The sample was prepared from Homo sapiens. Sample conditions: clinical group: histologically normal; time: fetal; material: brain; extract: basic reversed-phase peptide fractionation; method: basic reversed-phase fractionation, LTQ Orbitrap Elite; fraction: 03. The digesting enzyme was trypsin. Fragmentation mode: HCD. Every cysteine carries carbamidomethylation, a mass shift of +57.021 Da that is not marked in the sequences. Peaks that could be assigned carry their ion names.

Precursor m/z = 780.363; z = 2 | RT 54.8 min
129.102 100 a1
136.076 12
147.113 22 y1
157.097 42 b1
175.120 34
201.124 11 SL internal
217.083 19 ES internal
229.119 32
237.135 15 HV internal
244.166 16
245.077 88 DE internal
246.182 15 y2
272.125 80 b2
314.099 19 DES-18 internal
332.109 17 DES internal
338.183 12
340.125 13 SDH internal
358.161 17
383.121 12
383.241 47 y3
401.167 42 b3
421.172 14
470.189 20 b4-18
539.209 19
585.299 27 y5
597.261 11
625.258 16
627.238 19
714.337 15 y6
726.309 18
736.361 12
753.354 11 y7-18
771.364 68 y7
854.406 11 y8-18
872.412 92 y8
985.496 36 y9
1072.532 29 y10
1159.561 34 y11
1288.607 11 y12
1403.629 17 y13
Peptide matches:
#1 (carb)-IDESSLTGESDHVK - secure
Mods: carbamylation on the N-terminus | Formula: C63H102N18O28 | Theoretical neutral mass: 1558.7111 Da | Intensity explained: 79% | Bond coverage: 12 of 13